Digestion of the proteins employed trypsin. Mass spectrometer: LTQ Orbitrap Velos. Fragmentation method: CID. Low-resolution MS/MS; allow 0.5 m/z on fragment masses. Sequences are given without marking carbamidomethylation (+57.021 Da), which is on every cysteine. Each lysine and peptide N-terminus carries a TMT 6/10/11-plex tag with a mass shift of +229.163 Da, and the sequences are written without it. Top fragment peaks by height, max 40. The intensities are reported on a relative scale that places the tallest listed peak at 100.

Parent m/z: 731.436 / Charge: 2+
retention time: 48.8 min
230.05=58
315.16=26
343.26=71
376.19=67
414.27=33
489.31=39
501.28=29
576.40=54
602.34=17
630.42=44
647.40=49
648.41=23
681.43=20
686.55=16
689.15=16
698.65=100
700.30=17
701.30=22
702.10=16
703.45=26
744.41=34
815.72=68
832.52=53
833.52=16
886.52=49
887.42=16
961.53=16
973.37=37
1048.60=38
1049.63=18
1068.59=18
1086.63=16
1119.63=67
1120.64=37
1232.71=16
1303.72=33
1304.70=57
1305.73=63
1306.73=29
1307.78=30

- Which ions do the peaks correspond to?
  376.19 [y1 +K]; 489.31 [y2 +L]; 576.40 [y3 +S]; 647.40 [y4 +A]; 832.52 [y6 +NA]; 961.53 [y7 +E]; 1048.60 [y8 +S]; 1119.63 [y9 +A]; 343.26 [b1 +I]; 414.27 [b2 +A]; 501.28 [b3 +S]; 630.42 [b4 +E]; 744.41 [b5 +N]; 886.52 [b7 +AA]; 973.37 [b8 +S]; 1086.63 [b9 +L]; 1068.59 [b9-H2O]; 315.16 [a1]; 602.34 [a4]; 648.41 [y4 isotope]; 833.52 [y6 isotope]; 887.42 [b7 isotope]; 1049.63 [y8 isotope]; 1120.64 [y9 isotope]

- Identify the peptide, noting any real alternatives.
  IASENAASLK
Assignment confidence: 0.99
Alternative assignments: nothing close

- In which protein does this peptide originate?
  N-acetyltransferase domain-containing protein (PECAL_6P17590, A0A8J2STV1), residues 143 to 152.

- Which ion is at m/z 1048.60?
  At m/z 1048.60 the ion is y8, which denotes the last 8 residues (SENAASLK), charge 1+.

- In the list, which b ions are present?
  b1, b2, b3, b4, b5, b7, b8 and b9.

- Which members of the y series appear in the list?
  y1, y2, y3, y4, y6, y7, y8 and y9.